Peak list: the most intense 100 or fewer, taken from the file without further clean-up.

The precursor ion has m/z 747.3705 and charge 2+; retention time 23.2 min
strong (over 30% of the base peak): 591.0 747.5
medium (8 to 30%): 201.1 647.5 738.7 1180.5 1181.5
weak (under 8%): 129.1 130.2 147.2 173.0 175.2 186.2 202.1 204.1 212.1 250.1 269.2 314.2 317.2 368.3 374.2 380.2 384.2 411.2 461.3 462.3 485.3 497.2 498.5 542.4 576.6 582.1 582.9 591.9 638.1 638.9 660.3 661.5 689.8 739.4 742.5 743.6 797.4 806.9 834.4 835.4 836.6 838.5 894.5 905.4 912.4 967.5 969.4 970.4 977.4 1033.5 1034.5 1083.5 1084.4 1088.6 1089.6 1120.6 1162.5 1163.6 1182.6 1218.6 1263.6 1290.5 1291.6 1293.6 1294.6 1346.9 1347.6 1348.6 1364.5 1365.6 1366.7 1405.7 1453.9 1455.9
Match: AELPNGDHAQSGLGK, probability 99%
Modified residues: none | Formula: C62H100N20O23 | Calculated monoisotopic mass: 1492.7270 Da | Mass error: -0.4 ppm | Bonds covered: 12 of 14 | Source protein: Brefeldin A-inhibited guanine nucleotide-exchange protein 2 (Arfgef2, A2A5R2) | Protein's organism: Mus musculus | Order not shown by the fragments: A1-E2, G12-L13
Assignments: 129.1 y1-H2O, 147.2 y1, 173.0 a2, 201.1 b2, 204.1 y2, 314.2 b3, 374.2 y4, 461.3 y5, 462.3 y5 M+1, 542.4 y11++, 582.1 b6, 591.0 y12++, 647.5 y13++, 660.3 y7, 661.5 y7 M+1, 738.7 precursor-H2O++, 797.4 y8, 834.4 b8, 835.4 b8 M+1, 905.4 b9, 969.4 y10, 970.4 y10 M+1, 1033.5 b10, 1034.5 b10 M+1, 1083.5 y11, 1084.4 y11 M+1, 1162.5 y12-H2O, 1163.6 y12-NH3, 1180.5 y12, 1181.5 y12 M+1, 1290.5 b13, 1347.6 b14, 1348.6 b14 M+1

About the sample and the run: Derived from Mus musculus. The study seeks binding partners of the synaptic protein CTNND2 (delta-catenin) in developing synapses. Synaptic membrane fractions from postnatal day 15 mouse brains were immunoprecipitated with an anti-CTNND2 antibody or control rabbit IgG, and the bound proteins were identified by LC-MS/MS. Conditions of this sample: strain: Swiss; material: brain synaptic membrane fraction; time: postnatal day 15. Protein cleavage by trypsin. For these measurements the instrument was Orbitrap Fusion and fragmentation was done by HCD. The fragment scans are low resolution (about ±0.5 m/z).